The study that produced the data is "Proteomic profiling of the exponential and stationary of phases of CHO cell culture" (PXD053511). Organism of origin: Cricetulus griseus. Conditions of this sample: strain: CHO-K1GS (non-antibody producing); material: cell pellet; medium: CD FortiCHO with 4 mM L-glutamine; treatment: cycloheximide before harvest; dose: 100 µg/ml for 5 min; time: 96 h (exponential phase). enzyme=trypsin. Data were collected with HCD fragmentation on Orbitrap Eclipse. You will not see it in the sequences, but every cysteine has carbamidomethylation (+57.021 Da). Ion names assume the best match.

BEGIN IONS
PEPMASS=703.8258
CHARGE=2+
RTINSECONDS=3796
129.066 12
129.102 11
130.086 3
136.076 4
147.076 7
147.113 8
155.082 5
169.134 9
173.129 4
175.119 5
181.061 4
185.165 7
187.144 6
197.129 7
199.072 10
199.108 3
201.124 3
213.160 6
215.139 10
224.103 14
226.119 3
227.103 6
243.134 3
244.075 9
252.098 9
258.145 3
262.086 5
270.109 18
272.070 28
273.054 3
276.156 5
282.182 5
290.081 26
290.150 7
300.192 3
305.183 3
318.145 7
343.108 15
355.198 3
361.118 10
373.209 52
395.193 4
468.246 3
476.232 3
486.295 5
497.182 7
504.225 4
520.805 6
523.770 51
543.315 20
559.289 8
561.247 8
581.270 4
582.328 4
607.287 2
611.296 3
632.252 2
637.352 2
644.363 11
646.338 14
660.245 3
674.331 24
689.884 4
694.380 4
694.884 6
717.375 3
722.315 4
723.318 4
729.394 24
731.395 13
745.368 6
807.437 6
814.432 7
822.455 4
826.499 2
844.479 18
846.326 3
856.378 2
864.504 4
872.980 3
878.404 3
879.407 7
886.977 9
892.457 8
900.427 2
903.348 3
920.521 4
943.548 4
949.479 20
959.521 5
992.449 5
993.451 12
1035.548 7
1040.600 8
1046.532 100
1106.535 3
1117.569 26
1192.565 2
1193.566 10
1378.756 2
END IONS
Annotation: 147.11 -> y1 | 276.16 -> y2 | 373.21 -> y3 | 486.30 -> y4 | 543.32 -> y5 | 729.39 -> y6 | 892.46 -> y7 | 949.48 -> y8 | 1046.53 -> y9 | 523.77 -> y9++ | 1117.57 -> y10 | 559.29 -> y10++ | 290.08 -> b2 | 361.12 -> b3 | 129.10 -> y1-H2O | 130.09 -> y1-NH3 | 258.15 -> y2-H2O | 355.20 -> y3-H2O | 272.07 -> b2-H2O | 343.11 -> b3-H2O | 497.18 -> b5-H2O | 660.25 -> b6-H2O | 846.33 -> b7-H2O | 903.35 -> b8-H2O | 262.09 -> a2 | 155.08 -> internal-PG | 199.11 -> internal-PE-CO | 226.12 -> internal-APG | 227.10 -> internal-PE | 318.15 -> internal-PGY | 504.23 -> internal-PGYW | 561.25 -> internal-PGYWG | 674.33 -> internal-PGYWGL | 136.08 -> imm. Y
Assignment: ECAPGYWGLPEK
Match confidence: 99%
Lower-ranked matches: none found
Modified residues: only the fixed ones
Molecular formula: C64H91N15O19S
Precursor mass error: +2.4 ppm
Intensity explained: 56%
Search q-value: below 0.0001
Apparently also in the isolation window: TLVNKEEPPKELPPAEPVLSPLEGTK, charge 4, m/z 703.89; its peaks: 215.14 -> b2 | 305.18 -> y3 | 644.36 -> y6 | 731.40 -> y7 | 814.43 -> b7 | 844.48 -> y8 | 943.55 -> y9 | 1040.60 -> y10 | 1378.76 -> b12